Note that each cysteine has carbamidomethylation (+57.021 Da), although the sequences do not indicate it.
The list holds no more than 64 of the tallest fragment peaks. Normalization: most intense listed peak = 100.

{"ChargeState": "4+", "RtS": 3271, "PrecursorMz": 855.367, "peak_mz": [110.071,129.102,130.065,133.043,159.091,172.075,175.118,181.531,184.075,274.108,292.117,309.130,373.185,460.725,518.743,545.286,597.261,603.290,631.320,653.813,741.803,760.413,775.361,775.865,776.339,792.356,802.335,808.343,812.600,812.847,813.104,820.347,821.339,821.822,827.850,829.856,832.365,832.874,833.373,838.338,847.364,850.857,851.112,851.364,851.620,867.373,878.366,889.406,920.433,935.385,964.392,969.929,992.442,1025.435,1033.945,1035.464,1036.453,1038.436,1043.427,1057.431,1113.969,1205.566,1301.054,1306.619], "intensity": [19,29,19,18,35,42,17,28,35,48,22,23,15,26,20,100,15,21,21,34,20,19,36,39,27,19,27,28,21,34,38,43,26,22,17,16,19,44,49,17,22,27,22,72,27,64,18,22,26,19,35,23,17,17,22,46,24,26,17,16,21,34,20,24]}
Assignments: 110.071 (imm(H)); 133.043 (imm(C(cam))); 159.091 (imm(W)); 175.118 (y_1); 309.130 (b_3); 373.185 (PFQ internal); 460.725 (y_7 2+); 545.286 (y_4); 603.290 (y_10 2+); 653.813 (y_11 2+); 760.413 (y_6); 775.361 (y_13 2+); 775.865 (y_13 2+ isotope); 792.356 (a_7); 802.335 (b_7-H2O); 812.600 (y_26 4+); 812.847 (y_26 4+ isotope); 813.104 (y_26 4+ 2nd isotope); 820.347 (b_7); 832.874 (y_14 2+); 833.373 (y_14 2+ isotope); 850.857 (p-H2O 4+); 851.112 (p-NH3 4+); 851.364 (p-NH3 4+ isotope); 851.620 (p-NH3 4+ 2nd isotope); 889.406 (y_15 2+); 920.433 (y_7); 935.385 (b_15 2+); 1025.435 (y_17-NH3 2+); 1033.945 (y_17 2+); 1035.464 (y_8); 1113.969 (y_18 2+); 1205.566 (y_10); 1306.619 (y_11)
Top hit: NGHCITHPFQCECIDGWTGLDCSKPICR (99%)
Molecular formula: C142H216N44O45S5; Explained intensity: 58%; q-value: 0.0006

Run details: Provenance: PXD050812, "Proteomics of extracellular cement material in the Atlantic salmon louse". The sample comes from Lepeophtheirus salmonis. Sample details: material: cement (egg string material); time: adult female; extract: SDS-PAGE gel band at 100 kDa. For digestion, trypsin was used. Peptides were fragmented with HCD and the spectra were recorded on Orbitrap Eclipse.